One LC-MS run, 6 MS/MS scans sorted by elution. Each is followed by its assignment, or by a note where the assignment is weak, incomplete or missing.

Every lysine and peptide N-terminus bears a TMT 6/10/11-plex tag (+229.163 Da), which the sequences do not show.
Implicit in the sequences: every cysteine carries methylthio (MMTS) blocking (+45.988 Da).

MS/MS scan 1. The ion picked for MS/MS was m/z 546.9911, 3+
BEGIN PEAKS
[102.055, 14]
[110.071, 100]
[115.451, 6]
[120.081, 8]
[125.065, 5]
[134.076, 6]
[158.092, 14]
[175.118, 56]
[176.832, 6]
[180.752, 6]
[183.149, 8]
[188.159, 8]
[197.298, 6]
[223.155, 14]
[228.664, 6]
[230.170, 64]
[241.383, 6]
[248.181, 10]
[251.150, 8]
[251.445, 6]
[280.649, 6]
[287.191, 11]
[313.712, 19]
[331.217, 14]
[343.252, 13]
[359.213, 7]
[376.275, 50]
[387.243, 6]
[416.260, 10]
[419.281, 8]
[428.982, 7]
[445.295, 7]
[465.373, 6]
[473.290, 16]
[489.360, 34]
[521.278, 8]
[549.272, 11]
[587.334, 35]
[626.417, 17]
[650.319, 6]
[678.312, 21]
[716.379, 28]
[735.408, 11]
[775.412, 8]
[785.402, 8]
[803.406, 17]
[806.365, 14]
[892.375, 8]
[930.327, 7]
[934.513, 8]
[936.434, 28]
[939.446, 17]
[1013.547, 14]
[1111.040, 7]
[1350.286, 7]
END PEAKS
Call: GSVNESPLHLK
Conf.: 98%
Other possibilities: none found
Neutral mass: 1637.951 Da | Residues whose order the peaks leave open: S2-V3, P7-L8
Peak identities: y1 = 376.275; y2 = 489.360; y3 = 626.417; y3²⁺ = 313.712; b1 = 287.191; b3 = 473.290; b4 = 587.334; b5 = 716.379; b6 = 803.406; b8 = 1013.547; b6-H2O = 785.402; a3 = 445.295; a6 = 775.412; int(LH-CO) = 223.155; int(LH) = 251.150; immonium E = 102.055; immonium H = 110.071; whole tag = 230.170

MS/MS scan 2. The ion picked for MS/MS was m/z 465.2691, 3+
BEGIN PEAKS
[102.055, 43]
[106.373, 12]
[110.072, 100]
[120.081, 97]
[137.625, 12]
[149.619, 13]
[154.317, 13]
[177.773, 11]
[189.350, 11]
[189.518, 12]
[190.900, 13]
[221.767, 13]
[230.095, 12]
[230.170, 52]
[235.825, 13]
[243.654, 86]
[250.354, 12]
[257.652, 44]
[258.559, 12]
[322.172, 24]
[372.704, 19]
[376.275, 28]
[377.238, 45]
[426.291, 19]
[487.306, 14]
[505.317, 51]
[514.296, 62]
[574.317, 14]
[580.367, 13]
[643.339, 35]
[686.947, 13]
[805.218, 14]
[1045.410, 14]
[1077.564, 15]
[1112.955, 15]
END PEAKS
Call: FHEFVEK
Conf.: 65%
Other possibilities: none found
Neutral mass: 1392.785 Da
Peak identities: y1 = 376.275; y2 = 505.317; b1 = 377.238; b2 = 514.296; b2²⁺ = 257.652; b3 = 643.339; b3²⁺ = 322.172; y2-H2O = 487.306; immonium E = 102.055; immonium H = 110.072; immonium F = 120.081; whole tag = 230.170

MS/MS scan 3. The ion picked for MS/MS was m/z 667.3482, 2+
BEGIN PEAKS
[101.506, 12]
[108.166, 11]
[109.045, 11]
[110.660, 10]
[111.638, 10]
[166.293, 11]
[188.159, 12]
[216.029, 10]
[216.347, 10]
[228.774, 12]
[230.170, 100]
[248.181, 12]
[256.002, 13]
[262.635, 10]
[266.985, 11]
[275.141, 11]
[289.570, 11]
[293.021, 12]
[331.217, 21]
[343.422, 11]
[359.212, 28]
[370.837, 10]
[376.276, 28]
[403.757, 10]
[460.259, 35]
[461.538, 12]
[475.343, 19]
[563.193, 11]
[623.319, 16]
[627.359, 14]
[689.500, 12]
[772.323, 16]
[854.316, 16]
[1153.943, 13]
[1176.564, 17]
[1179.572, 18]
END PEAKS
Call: ETYCSVK
Conf.: 85%
Other possibilities: none found
Neutral mass: 1332.682 Da | Residues whose order the peaks leave open: none
Peak identities: y1 = 376.276; y2 = 475.343; b1 = 359.212; b2 = 460.259; b3 = 623.319; b4 = 772.323; a1 = 331.217; whole tag = 230.170

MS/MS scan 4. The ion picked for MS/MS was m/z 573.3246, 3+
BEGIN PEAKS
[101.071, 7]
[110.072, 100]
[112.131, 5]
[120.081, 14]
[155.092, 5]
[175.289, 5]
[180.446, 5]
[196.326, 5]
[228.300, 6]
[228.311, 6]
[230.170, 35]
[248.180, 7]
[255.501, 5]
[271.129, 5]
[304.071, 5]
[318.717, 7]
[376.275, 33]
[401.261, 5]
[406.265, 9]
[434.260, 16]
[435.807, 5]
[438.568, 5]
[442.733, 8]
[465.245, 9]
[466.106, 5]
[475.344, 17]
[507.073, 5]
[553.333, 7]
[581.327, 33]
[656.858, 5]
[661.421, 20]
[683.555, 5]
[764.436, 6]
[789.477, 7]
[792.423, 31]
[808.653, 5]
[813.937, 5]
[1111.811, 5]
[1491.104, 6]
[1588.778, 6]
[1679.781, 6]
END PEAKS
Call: GFFPNHQWVK
Conf.: 99%
Other possibilities: none found
Neutral mass: 1716.952 Da | Residues whose order the peaks leave open: G1-F2, P4-N5
Peak identities: y1 = 376.275; y2 = 475.344; y3 = 661.421; y4 = 789.477; b2 = 434.260; b3 = 581.327; b5 = 792.423; b6²⁺ = 465.245; a2 = 406.265; a3 = 553.333; immonium Q = 101.071; immonium H = 110.072; immonium F = 120.081; whole tag = 230.170

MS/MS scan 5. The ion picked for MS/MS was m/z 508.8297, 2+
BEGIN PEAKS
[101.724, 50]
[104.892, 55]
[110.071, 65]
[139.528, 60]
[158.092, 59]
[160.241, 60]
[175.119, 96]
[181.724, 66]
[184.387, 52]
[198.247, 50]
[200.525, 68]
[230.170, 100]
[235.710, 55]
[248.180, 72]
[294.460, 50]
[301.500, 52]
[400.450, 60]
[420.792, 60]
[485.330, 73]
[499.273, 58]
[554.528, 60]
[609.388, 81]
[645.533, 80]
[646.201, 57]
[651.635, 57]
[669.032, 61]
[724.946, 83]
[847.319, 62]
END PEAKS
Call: no confident match
Neutral mass: 1015.645 Da

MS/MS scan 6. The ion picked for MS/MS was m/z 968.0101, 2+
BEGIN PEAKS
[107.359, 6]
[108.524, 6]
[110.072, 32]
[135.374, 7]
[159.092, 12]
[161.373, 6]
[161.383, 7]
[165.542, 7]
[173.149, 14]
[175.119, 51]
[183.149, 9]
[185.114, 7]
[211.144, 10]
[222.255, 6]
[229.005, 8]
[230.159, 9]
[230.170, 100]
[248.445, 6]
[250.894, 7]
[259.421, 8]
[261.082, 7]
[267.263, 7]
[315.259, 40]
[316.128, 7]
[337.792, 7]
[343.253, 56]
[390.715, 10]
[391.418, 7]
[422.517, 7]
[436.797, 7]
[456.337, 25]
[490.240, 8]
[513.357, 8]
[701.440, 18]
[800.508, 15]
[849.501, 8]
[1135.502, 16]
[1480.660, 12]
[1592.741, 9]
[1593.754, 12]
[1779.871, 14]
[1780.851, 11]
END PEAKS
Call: LLGSTVPLCSAQWER
Conf.: 75%
Other possibilities: none found
Neutral mass: 1934.006 Da
Peak identities: y1 = 175.119; y3 = 490.240; y9 = 1135.502; y14 = 1592.741; b1 = 343.253; b2 = 456.337; b3 = 513.357; b5 = 701.440; b6 = 800.508; a1 = 315.259; int(PL-CO) = 183.149; int(PL) = 211.144; int(WE) = 316.128; immonium W = 159.092; whole tag = 230.170; y14 iso1 = 1593.754

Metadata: Taxon: Oryctolagus cuniculus. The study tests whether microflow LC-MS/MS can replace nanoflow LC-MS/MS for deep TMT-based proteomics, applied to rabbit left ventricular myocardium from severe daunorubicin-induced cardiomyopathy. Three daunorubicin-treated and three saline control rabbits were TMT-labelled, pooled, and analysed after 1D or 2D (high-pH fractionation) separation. Recorded for this sample: strain: New Zealand White; material: left ventricular myocardium; tmt channels: daunorubicin-treated and saline control, 3 animals each. Enzymatic digestion was performed using trypsin. Instrument: Q Exactive, HCD.